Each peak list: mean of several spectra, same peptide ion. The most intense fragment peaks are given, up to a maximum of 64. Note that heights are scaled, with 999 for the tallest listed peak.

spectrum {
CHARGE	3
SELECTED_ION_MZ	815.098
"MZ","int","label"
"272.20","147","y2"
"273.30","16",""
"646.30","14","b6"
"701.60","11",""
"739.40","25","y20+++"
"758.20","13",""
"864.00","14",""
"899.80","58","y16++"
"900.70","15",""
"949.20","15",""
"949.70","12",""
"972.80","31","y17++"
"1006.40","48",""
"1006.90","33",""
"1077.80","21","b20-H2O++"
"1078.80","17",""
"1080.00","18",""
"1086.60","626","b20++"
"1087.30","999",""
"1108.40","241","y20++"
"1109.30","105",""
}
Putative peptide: NLATVM[Oxidation]PGKEGQRVILM[Oxidation]SVDPR 0.60

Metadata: The biological material was derived from Rattus norvegicus. For these spectra the fragmentation method was CID. Fragment m/z values are accurate only to about 0.5.